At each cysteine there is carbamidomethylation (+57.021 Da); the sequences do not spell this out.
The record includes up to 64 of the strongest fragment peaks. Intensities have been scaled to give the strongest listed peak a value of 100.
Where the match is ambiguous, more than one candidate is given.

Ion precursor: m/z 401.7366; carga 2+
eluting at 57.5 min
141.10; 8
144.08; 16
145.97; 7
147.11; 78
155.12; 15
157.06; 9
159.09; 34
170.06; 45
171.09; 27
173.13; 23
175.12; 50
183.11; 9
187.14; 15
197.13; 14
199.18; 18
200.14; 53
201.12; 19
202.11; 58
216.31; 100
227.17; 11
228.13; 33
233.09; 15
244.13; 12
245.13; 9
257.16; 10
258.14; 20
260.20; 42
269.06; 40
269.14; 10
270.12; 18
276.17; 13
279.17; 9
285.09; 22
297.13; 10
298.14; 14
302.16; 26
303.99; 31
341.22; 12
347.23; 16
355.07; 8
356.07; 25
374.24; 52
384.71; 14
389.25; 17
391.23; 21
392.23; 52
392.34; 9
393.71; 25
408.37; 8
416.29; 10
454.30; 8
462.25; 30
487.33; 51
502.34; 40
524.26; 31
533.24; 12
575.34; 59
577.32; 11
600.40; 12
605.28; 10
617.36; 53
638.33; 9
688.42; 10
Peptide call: NLIDSLK, leaning; else NLLDSIK, doubtful
Observed mass: 801.459 Da
Assigned peaks, taking the likeliest candidate: 147.11 (y1); 575.34 (y5); 200.14 (a2); 260.20 (y2); 228.13 (b2); 462.25 (y4); 347.23 (y3); 341.22 (b3); 688.42 (y6); 279.17 (y5-H2O^2+)

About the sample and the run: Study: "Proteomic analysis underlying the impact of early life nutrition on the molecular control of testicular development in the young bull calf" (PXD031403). The sample comes from Bos taurus. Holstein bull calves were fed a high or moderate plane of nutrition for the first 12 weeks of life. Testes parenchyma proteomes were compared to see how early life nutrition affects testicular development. Sample details: material: testes parenchyma. Digestion was done with trypsin. Instrument: Q Exactive; fragmentation: HCD.